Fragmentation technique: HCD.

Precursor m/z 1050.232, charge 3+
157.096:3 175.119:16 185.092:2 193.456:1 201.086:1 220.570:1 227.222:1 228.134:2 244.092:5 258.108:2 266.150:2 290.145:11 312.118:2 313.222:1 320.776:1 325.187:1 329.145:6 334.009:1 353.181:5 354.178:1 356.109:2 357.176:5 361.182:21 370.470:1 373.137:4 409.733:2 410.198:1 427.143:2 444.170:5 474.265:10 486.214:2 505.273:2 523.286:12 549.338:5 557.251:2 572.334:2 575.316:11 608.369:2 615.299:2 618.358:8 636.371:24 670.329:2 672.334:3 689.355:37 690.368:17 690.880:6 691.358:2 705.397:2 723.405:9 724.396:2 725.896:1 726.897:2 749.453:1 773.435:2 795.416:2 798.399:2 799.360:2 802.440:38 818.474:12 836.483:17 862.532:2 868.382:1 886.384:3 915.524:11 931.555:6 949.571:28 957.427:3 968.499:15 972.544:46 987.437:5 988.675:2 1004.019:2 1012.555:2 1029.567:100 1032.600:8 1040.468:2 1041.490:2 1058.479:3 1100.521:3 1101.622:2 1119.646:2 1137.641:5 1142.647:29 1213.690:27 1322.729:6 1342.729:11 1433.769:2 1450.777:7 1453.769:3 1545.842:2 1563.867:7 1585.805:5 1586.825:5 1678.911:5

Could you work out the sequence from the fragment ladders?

Since the precursor at m/z 1050.232 has charge 3+, its neutral mass is 3147.674 Da.

y series, C-terminal end first, starting from the mass of water plus a proton (19.018):
y1 175.119: +156.101 = R
y2 290.145: +115.026 = D
y3 361.182: +71.037 = A
y4 474.265: +113.083 = L/I
y5 575.316: +101.051 = T
y6 689.355: +114.039 = N
y7 802.440: +113.085 = L/I
y8 915.524: +113.084 = L/I
y9 972.544: +57.020 = G
y10 1029.567: +57.023 = G
y11 1142.647: +113.080 = L/I
y12 1213.690: +71.043 = A
y13 1342.729: +129.039 = E
y15 1585.805: +243.076 = tentatively D + Q, or E + N, order unknown
Last y ion to whole peptide (MH+): 1562.88 = a gap, left open

b ladder, starting at 1.007 for a proton, read from the N-terminus:
b2 185.092: +184.085 = tentatively P + S, order unknown
b4 353.181: +168.089 = tentatively A + P, order unknown
b5 410.198: +57.017 = G
b6 523.286: +113.088 = L/I
b7 636.371: +113.085 = L/I
b8 723.405: +87.034 = S
b9 836.483: +113.078 = L/I
b10 949.571: +113.088 = L/I
b12 1137.641: +188.070 = tentatively G + M, or S + T, order unknown
b14 1322.729: +185.088 = tentatively A + N, or G + Q, order unknown
b ion 1450.777: +128.048 = tentatively Q, or A + G, order unknown
b ion 1563.867: +113.090 = L/I
b ion 1678.911: +115.044 = D

Joining the ladders at b 1678.911 and y 1342.729: 128.05 = Q

Result: [184.085 Da][168.089 Da]GLLSLL[188.070 Da][185.088 Da][128.048 Da]LDQEALGGLLNTLADR, incomplete where a mass is shown. Mass does not tell L from I, so L stands for either.

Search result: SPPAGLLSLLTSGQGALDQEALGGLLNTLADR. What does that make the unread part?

SP accounts for the 184.085 gap (calc. 184.085).
PA accounts for the 168.089 gap (calc. 168.090).
TS accounts for the 188.070 gap (calc. 188.080).
GQ accounts for the 185.088 gap (calc. 185.080).
GA accounts for the 128.048 gap (calc. 128.059).
Peptide mass: 3147.678 Da (calculated).

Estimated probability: 99%
Assigned peaks: 175.119 is y1; 290.145 is y2; 361.182 is y3; 474.265 is y4; 575.316 is y5; 689.355 is y6; 802.440 is y7; 915.524 is y8; 972.544 is y9; 1029.567 is y10; 1142.647 is y11; 1213.690 is y12; 1342.729 is y13; 1585.805 is y15; 185.092 is b2; 353.181 is b4; 410.198 is b5; 523.286 is b6; 636.371 is b7; 723.405 is b8; 836.483 is b9; 949.571 is b10; 1137.641 is b12; 1322.729 is b14; 1450.777 is b16; 1563.867 is b17; 1678.911 is b18; 672.334 is y6-NH3; 1453.769 is y14-NH3; 726.897 is y14-H2O 2+; 505.273 is b6-H2O; 618.358 is b7-H2O; 705.397 is b8-H2O; 818.474 is b9-H2O; 931.555 is b10-H2O; 1032.600 is b11-H2O; 1119.646 is b12-H2O; 1433.769 is b16-NH3; 157.096 is a2; 325.187 is a4; 201.086 is int EA; 228.134 is int LN; 244.092 is int DQ; 258.108 is int QE; 266.150 is int PPA; 329.145 is int QEA; 357.176 is int LDQ; 373.137 is int DQE; 444.170 is int DQEA; 549.338 is int PPAGLL